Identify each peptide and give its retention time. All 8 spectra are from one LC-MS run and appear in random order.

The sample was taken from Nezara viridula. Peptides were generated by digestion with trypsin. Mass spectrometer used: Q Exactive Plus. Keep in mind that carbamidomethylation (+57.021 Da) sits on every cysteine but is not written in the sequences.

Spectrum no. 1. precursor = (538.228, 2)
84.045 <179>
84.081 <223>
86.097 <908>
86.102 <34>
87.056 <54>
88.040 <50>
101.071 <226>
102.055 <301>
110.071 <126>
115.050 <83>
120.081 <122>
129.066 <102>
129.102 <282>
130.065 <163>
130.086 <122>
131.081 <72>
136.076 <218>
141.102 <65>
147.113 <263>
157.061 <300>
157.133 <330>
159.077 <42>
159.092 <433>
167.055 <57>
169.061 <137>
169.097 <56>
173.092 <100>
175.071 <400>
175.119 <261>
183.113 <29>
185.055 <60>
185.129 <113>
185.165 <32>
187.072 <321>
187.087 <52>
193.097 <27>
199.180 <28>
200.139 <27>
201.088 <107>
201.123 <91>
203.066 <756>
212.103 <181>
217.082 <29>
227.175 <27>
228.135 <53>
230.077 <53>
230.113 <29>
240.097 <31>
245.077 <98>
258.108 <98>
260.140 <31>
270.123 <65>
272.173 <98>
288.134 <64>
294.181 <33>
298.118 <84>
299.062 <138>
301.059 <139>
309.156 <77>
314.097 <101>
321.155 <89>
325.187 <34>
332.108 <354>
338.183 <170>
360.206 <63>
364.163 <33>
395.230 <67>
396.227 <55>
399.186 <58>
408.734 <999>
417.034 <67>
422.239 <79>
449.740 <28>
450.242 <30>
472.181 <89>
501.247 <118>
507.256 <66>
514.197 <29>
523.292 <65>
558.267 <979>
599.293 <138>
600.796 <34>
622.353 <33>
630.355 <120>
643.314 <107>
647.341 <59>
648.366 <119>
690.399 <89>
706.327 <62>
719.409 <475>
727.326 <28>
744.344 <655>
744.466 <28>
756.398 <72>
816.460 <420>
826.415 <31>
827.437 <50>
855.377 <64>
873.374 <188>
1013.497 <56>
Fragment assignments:
175.12	y1 +R
338.18	y2 +Y
501.25	y3 +Y
558.27	y4 +G
744.34	y5 +W
203.07	b2 +SD
332.11	b3 +E
321.16	y2-NH3
727.33	y5-NH3
364.16	y5-NH3++
855.38	y6-H2O
185.06	b2-H2O
314.10	b3-H2O
175.07	a2
84.05	imm(E-H2O)
88.04	imm(D)
102.06	imm(E)
136.08	imm(Y)
159.09	imm(W)
Sequence: SDEWGYYR
Reliability: near certain, 99%
Another precursor seems to contribute: EGAPPNLTFK (2+, m/z 537.29): y1 147.11, b2 187.07, b3 258.11, y2 294.18, y3 395.23, y5 622.35, y6 719.41, y7 816.46
Elution time: 26.1 minutes

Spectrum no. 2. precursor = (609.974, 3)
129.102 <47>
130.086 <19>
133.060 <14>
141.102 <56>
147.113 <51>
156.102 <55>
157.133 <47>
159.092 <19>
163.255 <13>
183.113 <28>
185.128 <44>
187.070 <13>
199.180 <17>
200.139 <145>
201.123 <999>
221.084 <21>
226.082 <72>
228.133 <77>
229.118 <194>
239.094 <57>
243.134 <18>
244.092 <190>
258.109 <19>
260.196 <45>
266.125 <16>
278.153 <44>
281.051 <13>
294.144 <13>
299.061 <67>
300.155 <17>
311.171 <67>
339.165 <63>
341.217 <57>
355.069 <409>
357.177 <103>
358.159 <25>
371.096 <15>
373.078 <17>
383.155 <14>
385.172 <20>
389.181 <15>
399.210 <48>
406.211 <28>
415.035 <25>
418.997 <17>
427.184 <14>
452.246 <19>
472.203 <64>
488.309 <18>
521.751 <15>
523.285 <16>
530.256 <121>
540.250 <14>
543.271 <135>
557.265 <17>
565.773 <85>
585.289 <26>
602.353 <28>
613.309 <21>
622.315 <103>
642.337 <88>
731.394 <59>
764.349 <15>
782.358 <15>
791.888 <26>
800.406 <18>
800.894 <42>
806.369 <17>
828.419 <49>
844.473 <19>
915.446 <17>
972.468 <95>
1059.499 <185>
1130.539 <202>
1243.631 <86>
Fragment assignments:
147.11	y1 +K
278.15	y2 +M
406.21	y3 +Q
543.27	y4 +H
642.34	y5 +V
828.42	y6 +W
915.45	y7 +S
972.47	y8 +G
1059.50	y9 +S
530.26	y9++
1130.54	y10 +A
565.77	y10++
1243.63	y11 +L
622.32	y11++
800.41	y14++ +ENI
229.12	b2 +DI
358.16	b3 +E
472.20	b4 +N
585.29	b5 +I
129.10	y1-H2O
130.09	y1-NH3
389.18	y3-NH3
557.27	y10-NH3++
613.31	y11-H2O++
791.89	y14-NH3++
201.12	a2
157.13	internal-LA-CO
185.13	internal-LA
200.14	internal-NI-CO
226.08	internal-EN-H2O
228.13	internal-NI
243.13	internal-IE
244.09	internal-EN
266.13	internal-HQ
339.17	internal-IEN-H2O
341.22	internal-NIL
357.18	internal-IEN
159.09	imm(W)
Sequence: DIENILASGSWVHQMK
Reliability: near certain, 99%
Elution time: 47.1 minutes

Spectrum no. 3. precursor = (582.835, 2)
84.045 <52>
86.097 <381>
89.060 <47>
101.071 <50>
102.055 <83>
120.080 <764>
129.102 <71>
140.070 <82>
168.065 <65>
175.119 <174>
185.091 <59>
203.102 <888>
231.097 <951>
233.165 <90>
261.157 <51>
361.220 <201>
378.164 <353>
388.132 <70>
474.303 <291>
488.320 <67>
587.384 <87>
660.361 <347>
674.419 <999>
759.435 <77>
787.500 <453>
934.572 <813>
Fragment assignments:
175.12	y1 +R
361.22	y3 +SV
474.30	y4 +L
587.38	y5 +L
674.42	y6 +S
787.50	y7 +L
934.57	y8 +F
231.10	b2 +TE
378.16	b3 +F
203.10	a2
233.17	internal-FL-CO
261.16	internal-FL
84.05	imm(E-H2O)
86.10	imm(L/I)
102.06	imm(E)
120.08	imm(F)
Sequence: TEFLSLLSVR
Reliability: near certain, 99%
Elution time: 49.8 minutes

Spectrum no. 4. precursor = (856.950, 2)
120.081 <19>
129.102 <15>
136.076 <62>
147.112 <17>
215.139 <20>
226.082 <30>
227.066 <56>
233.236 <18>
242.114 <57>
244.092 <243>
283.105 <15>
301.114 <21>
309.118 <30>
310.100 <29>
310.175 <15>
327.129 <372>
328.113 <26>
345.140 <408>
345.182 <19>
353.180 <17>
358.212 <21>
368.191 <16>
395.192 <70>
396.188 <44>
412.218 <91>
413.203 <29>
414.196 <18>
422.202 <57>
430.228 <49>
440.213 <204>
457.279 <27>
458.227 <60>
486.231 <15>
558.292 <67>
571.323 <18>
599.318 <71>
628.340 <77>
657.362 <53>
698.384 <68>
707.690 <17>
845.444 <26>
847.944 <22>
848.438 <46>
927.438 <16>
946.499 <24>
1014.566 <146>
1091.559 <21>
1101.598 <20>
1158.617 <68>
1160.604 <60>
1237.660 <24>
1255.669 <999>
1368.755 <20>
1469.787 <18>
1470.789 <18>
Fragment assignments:
147.11	y1 +K
310.18	y2 +Y
558.29	y4 +FT
657.36	y5 +V
1014.57	y8 +PFI
1101.60	y9 +S
1158.62	y10 +G
1255.67	y11 +P
628.34	y11++
1368.76	y12 +I
244.09	b2 +QD
345.14	b3 +T
458.23	b4 +I
129.10	y1-H2O
1237.66	y11-H2O
226.08	b2-H2O
227.07	b2-NH3
327.13	b3-H2O
328.11	b3-NH3
440.21	b4-H2O
430.23	a4
847.94	prec-H2O++
848.44	prec-NH3++
215.14	internal-TI
242.11	internal-PGS
358.21	internal-PFI
457.28	internal-PFIV
486.23	internal-PGSPF
599.32	internal-PGSPFI
120.08	imm(F)
136.08	imm(Y)
Sequence: QDTIPGSPFIVFTYK
Reliability: near certain, 99%
Elution time: 51.9 minutes

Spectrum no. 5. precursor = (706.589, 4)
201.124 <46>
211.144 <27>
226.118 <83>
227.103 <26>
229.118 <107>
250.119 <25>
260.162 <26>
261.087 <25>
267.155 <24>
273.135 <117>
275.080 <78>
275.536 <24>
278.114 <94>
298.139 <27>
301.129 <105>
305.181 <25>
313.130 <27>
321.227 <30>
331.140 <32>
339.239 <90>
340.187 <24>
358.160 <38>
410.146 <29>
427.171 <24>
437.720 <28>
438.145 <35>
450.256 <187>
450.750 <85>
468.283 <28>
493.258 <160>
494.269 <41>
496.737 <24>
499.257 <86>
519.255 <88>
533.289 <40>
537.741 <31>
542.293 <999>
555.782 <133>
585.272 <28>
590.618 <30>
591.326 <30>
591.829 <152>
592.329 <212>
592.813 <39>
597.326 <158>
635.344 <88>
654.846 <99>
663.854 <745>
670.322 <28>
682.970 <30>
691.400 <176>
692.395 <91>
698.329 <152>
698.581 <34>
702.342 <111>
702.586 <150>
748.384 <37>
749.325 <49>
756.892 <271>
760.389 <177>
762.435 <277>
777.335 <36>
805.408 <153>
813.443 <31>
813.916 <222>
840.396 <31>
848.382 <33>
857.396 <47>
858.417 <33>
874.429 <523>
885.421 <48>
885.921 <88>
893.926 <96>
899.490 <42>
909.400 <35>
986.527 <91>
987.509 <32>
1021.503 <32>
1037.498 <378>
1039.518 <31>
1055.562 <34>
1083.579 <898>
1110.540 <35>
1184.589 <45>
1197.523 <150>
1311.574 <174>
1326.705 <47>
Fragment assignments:
305.18	y3 +SAK
493.26	y5 +TS
592.33	y6 +V
691.40	y7 +V
762.44	y8 +A
899.49	y9 +H
450.26	y9++
986.53	y10 +S
1083.58	y11 +P
542.29	y11++
591.83	y12++ +V
635.34	y13++ +S
1326.71	y14 +G
663.85	y14++
756.89	y15++ +W
813.92	y16++ +N
893.93	y17++ +C
339.24	b3 +KPI
468.28	b4 +E
597.33	b5 +E
760.39	b6 +Y
874.43	b7 +N
437.72	b7++
1037.50	b8 +Y
519.26	b8++
1197.52	b9 +C
1311.57	b10 +N
749.33	b11++ +W
840.40	b22+++
201.12	y2-NH3
533.29	y11-H2O++
654.85	y14-H2O++
748.38	y15-NH3++
805.41	y16-NH3++
885.42	y17-NH3++
321.23	b3-H2O
857.40	b7-NH3
702.34	prec-NH3++++
211.14	internal-PI
250.12	internal-YN-CO
273.14	internal-NW-CO
275.08	internal-CN
278.11	internal-YN
301.13	internal-NW
313.13	internal-WGS-H2O
331.14	internal-WGS
340.19	internal-PIE
438.15	internal-NYC
591.33	internal-PSHAVV
885.92	y17-NH3++ iso1
Sequence: KPIEEYNYCNWGSVPSHAVVTSSAK
Reliability: near certain, 99%
Elution time: 31.9 minutes

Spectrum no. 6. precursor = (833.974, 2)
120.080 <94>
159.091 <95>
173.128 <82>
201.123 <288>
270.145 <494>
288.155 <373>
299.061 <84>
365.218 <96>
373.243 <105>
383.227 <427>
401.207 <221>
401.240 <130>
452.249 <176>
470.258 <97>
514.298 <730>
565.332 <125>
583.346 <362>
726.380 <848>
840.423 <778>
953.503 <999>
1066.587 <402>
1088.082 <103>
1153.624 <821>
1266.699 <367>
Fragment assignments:
401.21	y3 +PER
514.30	y4 +L
726.38	y6 +PD
840.42	y7 +N
953.50	y8 +L
1066.59	y9 +I
1266.70	y11 +LS
201.12	b2 +IS
288.16	b3 +S
401.24	b4 +L
1153.62	b11
270.15	b3-H2O
383.23	b4-H2O
583.35	b6-H2O
173.13	a2
373.24	a4
Sequence: ISSLLSILNPDLPER
Reliability: near certain, 99%
Elution time: 55.4 minutes

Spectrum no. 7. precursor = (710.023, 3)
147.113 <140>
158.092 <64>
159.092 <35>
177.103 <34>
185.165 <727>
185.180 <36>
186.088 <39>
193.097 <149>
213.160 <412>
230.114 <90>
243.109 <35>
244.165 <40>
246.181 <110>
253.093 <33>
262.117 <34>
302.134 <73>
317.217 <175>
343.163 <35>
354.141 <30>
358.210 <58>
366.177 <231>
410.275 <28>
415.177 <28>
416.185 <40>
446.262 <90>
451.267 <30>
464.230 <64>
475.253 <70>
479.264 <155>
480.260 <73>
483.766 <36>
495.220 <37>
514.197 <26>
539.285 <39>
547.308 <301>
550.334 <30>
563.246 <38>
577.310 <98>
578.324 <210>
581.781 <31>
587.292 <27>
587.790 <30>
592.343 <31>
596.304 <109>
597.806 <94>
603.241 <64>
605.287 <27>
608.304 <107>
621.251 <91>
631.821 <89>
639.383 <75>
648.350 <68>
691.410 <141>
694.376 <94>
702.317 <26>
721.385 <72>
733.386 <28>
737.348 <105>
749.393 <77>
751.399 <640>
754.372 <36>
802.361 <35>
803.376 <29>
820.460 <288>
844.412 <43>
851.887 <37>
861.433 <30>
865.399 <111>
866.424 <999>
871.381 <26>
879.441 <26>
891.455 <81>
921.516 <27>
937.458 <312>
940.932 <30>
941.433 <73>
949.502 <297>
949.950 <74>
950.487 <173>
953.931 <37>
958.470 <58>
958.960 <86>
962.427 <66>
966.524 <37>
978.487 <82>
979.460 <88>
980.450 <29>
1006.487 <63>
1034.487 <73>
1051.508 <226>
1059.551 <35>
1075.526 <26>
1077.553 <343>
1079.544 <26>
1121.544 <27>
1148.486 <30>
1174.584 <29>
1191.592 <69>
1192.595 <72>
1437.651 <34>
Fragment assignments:
147.11	y1 +K
246.18	y2 +V
317.22	y3 +A
446.26	y4 +E
547.31	y5 +T
694.38	y6 +F
751.40	y7 +G
866.42	y8 +D
937.46	y9 +A
1051.51	y10 +N
1437.65	y13 +EEQ
844.41	y15++ +HI
958.47	y17++ +ID
213.16	b2 +VL
578.32	b5 +IDH
691.41	b6 +I
820.46	b7 +E
949.50	b8 +E
475.25	b8++
1077.55	b9 +Q
539.29	b9++
1191.59	b10 +N
596.30	b10++
631.82	b11++ +A
733.39	y7-H2O
1034.49	y10-NH3
581.78	y11-NH3++
949.95	y17-NH3++
1006.49	y18-NH3++
1059.55	b9-H2O
1174.58	b10-NH3
587.29	b10-H2O++
587.79	b10-NH3++
185.17	a2
550.33	a5
158.09	internal-NA-CO
186.09	internal-NA
243.11	internal-QN
253.09	internal-DH
302.13	internal-TEA
366.18	internal-IDH
479.26	internal-LIDH
495.22	internal-DHIE
1192.60	b10 iso1
Sequence: VLIDHIEEQNADGFTEAVK
Reliability: near certain, 99%
Elution time: 34.2 minutes

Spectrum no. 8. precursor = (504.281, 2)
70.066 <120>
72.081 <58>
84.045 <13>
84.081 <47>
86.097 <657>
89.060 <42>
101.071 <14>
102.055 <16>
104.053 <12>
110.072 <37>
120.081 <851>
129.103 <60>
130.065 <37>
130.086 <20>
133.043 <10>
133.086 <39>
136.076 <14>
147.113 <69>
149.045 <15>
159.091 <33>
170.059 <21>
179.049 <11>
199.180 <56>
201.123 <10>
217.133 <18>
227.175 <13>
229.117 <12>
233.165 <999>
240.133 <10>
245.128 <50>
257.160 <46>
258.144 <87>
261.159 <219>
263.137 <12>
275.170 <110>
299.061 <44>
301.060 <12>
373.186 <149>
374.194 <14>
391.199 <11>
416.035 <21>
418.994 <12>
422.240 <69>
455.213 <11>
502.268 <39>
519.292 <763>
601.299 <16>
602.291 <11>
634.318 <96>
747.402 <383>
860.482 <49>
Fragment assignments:
147.11	y1 +K
275.17	y2 +Q
422.24	y3 +F
519.29	y4 +P
634.32	y5 +D
747.40	y6 +L
860.48	y7 +I
261.16	b2 +FI
129.10	y1-H2O
130.09	y1-NH3
257.16	y2-H2O
258.14	y2-NH3
502.27	y4-NH3
233.17	a2
199.18	internal-IL-CO
201.12	internal-LD-CO
217.13	internal-PF-CO
227.18	internal-IL
229.12	internal-LD
245.13	internal-PF
373.19	internal-PFQ
70.07	imm(P)
84.05	imm(Q-NH3)
84.08	imm(K-NH3)
86.10	imm(L/I)
101.07	imm(Q)
120.08	imm(F)
Sequence: FILDPFQK
Reliability: near certain, 99%
Elution time: 45.2 minutes